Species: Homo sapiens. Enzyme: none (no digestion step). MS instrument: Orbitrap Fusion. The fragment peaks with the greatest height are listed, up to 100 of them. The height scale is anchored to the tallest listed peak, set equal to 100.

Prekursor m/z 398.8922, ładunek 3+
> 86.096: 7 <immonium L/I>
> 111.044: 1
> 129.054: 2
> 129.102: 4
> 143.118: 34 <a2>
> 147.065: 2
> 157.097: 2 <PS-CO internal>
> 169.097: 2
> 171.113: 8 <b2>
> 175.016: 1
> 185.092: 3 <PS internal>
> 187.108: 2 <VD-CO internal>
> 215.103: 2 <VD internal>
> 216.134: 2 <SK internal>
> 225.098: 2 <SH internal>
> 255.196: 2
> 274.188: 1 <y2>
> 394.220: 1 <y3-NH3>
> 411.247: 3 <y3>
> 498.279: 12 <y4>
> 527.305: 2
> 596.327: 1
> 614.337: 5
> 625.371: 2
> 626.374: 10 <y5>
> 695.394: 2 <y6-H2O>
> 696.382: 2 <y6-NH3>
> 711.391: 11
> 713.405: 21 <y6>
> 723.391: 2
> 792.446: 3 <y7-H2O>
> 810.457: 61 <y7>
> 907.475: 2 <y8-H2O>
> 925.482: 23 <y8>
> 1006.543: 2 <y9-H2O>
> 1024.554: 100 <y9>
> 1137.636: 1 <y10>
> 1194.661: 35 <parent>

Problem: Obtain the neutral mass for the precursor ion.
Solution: 1193.655 Da, which is the difference m/z − 1.00728 multiplied by 3.

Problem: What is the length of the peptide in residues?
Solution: The peptide has 11 residues.

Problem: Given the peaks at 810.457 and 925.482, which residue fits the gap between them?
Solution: The difference is 115.025, which corresponds to aspartate (D), residue mass 115.027.

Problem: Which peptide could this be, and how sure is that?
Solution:
  GIVDPSKSHRV - 99%

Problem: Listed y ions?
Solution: y2, y3, y4, y5, y6, y7, y8, y9 and y10.

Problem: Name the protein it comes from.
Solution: Plectin (PLEC, Q15149), residues 3279 to 3289.

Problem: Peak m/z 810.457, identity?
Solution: That's y7 at m/z 810.457, in other words the last 7 residues (PSKSHRV), charge 1+.

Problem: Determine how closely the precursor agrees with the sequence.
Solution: Error +2.6 ppm vs. calculated m/z 398.8912.